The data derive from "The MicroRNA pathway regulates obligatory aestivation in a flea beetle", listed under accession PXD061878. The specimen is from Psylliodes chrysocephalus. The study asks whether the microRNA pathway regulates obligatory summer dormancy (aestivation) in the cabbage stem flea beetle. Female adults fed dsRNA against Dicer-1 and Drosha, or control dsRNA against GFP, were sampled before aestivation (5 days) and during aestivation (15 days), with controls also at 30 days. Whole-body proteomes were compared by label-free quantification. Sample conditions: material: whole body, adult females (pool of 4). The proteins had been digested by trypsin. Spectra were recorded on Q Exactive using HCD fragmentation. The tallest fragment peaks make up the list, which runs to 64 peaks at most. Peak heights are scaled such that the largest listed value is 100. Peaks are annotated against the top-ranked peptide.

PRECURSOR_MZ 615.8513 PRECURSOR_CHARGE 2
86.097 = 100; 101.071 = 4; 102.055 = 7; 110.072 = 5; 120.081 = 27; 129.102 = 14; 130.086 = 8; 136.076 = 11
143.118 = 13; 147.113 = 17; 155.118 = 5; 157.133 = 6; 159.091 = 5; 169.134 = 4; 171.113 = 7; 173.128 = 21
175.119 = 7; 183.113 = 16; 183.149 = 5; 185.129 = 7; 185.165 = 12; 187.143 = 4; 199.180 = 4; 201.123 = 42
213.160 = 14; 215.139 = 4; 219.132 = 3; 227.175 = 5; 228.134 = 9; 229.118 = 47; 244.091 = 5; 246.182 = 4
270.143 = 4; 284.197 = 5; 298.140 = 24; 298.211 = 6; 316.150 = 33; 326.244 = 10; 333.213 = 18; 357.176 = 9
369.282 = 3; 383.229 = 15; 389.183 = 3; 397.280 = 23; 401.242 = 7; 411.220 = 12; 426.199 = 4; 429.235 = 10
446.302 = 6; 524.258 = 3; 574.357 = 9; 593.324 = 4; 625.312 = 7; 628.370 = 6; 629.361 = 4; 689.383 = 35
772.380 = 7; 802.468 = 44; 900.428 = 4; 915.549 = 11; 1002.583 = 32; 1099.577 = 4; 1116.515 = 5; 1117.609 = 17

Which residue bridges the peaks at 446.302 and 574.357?
The interval measures 128.055 and matches glutamine (Q), residue mass 128.059.

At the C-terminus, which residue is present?
Lysine (K).

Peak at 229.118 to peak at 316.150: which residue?
gap=87.032; residue=serine (S); residue mass=87.032

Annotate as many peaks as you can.
  147.113 y1 +K
  246.182 y2 +V
  333.213 y3 +S
  446.302 y4 +I
  574.357 y5 +Q
  689.383 y6 +D
  802.468 y7 +I
  915.549 y8 +L
  1002.583 y9 +S
  1117.609 y10 +D
  229.118 b2 +ID
  316.150 b3 +S
  429.235 b4 +L
  129.102 y1-H2O
  130.086 y1-NH3
  298.140 b3-H2O
  411.220 b4-H2O
  201.123 a2
  401.242 a4
  199.180 LI-CO internal
  227.175 LI internal
  244.091 DQ internal
  357.176 IDQ internal
  86.097 imm(L/I)
  101.071 imm(Q)

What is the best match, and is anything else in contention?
{"IDSLIDQISVK": 0.99}

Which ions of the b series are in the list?
b2, b3 and b4.

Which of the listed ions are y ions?
y1, y2, y3, y4, y5, y6, y7, y8, y9 and y10.

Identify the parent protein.
PPPDE domain-containing protein (PSYICH_LOCUS9879, A0A9P0GHG8), residues 519 to 529.